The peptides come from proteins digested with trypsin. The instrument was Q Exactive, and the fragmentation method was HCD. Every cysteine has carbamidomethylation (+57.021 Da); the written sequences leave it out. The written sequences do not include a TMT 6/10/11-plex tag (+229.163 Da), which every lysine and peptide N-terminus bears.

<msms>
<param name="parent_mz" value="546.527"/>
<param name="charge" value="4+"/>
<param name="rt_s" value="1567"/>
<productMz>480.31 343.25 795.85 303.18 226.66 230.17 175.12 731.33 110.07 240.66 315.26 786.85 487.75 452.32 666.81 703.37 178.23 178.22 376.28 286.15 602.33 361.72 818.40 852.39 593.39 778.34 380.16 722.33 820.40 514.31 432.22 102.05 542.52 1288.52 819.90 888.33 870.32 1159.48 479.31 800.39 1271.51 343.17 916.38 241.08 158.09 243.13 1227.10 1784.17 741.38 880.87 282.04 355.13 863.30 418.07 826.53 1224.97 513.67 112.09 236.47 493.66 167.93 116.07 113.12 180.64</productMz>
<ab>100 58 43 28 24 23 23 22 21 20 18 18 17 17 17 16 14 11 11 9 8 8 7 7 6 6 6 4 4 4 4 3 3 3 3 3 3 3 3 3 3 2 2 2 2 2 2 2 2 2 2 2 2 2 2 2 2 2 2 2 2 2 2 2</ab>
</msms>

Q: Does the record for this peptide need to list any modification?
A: No, none to report.

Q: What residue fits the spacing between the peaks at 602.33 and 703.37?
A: gap=101.04; residue=threonine (T); residue mass=101.05

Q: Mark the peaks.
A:
175.12	y1 +R
303.18	y2 +Q
432.22	y3 +E
602.33	y5 +GL
703.37	y6 +T
818.40	y7 +D
487.75	y8 2+ +R
666.81	y11 2+ +NED
731.33	y12 2+ +E
795.85	y13 2+ +E
852.39	y14 2+ +I
343.25	b1 +I
480.31	b2 +H
240.66	b2 2+
593.39	b3 +I
361.72	b4 2+ +E
819.90	b12 2+
158.09	y1-NH3
286.15	y2-NH3
800.39	y7-H2O
722.33	y12-H2O 2+
786.85	y13-H2O 2+
315.26	a1
452.32	a2
243.13	int. IE
102.05	E immonium
110.07	H immonium
112.09	R-NH3 immonium
230.17	whole tag
820.40	b12 2+ M+1

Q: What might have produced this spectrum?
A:
1. IHIEENEDRDTGLEQR - almost certain, 99%

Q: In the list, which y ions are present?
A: y1, y2, y3, y5, y6, y7, y8, y11, y12, y13 and y14.

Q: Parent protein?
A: Tetratricopeptide repeat protein 17 (Ttc17, B5DEL3), residues 91 to 106.